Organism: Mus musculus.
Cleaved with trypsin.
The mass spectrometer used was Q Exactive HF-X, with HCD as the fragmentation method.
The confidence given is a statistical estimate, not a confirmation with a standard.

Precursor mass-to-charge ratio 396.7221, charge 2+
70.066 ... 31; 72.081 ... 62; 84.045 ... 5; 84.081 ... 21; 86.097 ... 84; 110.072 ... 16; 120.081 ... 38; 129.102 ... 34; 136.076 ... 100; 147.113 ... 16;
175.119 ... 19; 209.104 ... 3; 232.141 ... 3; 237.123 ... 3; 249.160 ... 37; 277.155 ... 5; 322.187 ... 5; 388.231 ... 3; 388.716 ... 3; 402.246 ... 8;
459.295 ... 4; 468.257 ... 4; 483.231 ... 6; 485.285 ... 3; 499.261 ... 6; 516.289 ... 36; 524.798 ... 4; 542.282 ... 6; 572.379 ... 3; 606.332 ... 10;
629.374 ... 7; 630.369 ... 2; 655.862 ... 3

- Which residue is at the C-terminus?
  R, that is, arginine.

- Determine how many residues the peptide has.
  The peptide has 7 residues.

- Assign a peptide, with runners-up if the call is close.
  1) YLNGLGR: 0.99

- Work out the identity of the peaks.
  [(136.08, "immonium Y"), (86.10, "immonium L/I"), (249.16, "a2"), (516.29, "y5"), (175.12, "y1"), (402.25, "y4"), (629.37, "y6"), (499.26, "y5-NH3"), (277.16, "b2"), (232.14, "y2")]

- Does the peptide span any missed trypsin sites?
  No site was missed.

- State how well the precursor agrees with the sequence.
  Taking 396.7218 as the calculated m/z, the error equals +0.8 ppm.

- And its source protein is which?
  E3 SUMO-protein ligase PIAS4 (Pias4, Q9JM05), residues 108 to 114.

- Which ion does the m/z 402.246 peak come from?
  The ion y4 gives the peak at m/z 402.246; it corresponds to the last 4 residues (GLGR), charge 1+.